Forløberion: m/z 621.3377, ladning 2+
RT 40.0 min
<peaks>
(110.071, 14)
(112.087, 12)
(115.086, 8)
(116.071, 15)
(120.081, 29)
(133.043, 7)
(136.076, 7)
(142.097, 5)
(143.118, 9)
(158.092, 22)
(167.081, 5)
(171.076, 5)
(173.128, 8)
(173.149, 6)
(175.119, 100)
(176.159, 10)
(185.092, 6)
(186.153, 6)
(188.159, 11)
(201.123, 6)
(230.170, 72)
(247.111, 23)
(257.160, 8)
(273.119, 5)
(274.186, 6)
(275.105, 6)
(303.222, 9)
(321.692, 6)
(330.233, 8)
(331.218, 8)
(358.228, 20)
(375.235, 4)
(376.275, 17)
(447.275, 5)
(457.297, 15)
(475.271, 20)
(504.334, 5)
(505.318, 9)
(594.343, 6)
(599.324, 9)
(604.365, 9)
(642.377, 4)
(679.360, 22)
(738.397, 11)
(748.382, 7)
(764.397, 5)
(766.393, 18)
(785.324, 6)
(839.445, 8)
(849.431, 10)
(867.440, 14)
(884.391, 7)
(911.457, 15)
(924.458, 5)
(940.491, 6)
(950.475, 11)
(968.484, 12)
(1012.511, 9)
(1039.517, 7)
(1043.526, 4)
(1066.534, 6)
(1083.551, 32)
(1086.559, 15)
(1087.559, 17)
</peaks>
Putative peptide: [+229.1629]-TGSFGSTTVR - almost certain, 99%
Mods: a TMT 6/10/11-plex tag on the N-terminus | Chemical formula: C50[13C]4H89N14[15N]O18 | Calculated mass: 1240.6615 Da | Explained intensity: 53% | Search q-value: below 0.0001 | Order not shown by the fragments: G2-S3, F4-G5
Peak identities: 112.087 is imm(R-17), 120.081 is imm(F), 158.092 is y1-17, 175.119 is y1, 230.170 is tag ion, 257.160 is y2-17, 274.186 is y2, 303.222 is a1, 331.218 is b1, 375.235 is y3, 447.275 is a3, 475.271 is b3, 679.360 is b5, 738.397 is a6, 748.382 is b6-18, 766.393 is b6, 839.445 is a7, 849.431 is b7-18, 867.440 is b7, 911.457 is y9, 940.491 is a8, 950.475 is b8-18, 968.484 is b8

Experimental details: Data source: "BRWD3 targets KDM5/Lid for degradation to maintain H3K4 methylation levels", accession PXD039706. The specimen is from Drosophila melanogaster. Experimental condition: material: embryos; time: 18-24 h after egg laying; extract: anti-HA immunoprecipitation; mixed conditions: BRWD3-HA IP and Oregon-R control IP, 3 replicates each. The protease here was trypsin. The fragmentation method was HCD, and the measurements were made on Orbitrap Fusion.